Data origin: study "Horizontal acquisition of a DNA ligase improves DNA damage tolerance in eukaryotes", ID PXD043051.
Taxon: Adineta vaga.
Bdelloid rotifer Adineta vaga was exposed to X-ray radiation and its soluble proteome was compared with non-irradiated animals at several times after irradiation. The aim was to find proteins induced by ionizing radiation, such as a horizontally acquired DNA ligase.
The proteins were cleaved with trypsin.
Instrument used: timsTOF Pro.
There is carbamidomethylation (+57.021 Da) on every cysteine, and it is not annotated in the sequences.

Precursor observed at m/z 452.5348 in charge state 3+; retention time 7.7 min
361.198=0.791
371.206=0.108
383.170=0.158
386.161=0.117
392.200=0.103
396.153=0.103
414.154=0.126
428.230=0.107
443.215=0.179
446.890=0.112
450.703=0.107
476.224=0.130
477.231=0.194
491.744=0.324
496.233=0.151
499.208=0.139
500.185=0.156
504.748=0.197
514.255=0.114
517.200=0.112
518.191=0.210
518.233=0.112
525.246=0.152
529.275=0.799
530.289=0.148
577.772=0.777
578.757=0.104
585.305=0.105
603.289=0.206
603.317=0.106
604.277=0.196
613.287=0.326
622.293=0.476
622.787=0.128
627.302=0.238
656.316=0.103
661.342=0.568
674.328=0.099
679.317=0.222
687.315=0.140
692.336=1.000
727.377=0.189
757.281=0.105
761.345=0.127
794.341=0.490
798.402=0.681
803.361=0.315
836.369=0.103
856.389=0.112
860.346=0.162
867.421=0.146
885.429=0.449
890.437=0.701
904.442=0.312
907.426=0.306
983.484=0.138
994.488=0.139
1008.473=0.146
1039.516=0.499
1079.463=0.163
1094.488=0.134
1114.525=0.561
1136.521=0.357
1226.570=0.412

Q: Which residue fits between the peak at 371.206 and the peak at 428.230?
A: Here the gap is 57.024, a match for glycine (G) with its residue mass of 57.021.

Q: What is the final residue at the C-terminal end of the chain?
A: That is lysine (K).

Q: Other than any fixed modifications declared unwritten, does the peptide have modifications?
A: The answer is no.

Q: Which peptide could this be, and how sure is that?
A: MTDTSQYTGSHK
Posterior probability: 99%

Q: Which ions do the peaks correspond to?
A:
mz,ion
692.336,y6
529.275,y5
803.361,y7-NH3
907.426,y8
518.191,b5-H2O
504.748,y9++
383.170,TGSH internal
496.233,y9-NH3++
1008.473,y9
371.206,y3
428.230,y4
674.328,y6-H2O

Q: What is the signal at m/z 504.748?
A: The ion y9++ accounts for m/z 504.748: the last 9 residues (TSQYTGSHK), charge 2+.

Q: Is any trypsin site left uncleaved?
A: Missed sites: 0.

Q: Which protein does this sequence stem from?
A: Uncharacterized protein (EDS130_LOCUS21182, A0A814QR54, Adineta ricciae), residues 140 to 151; number of other genes with the same peptide: 9.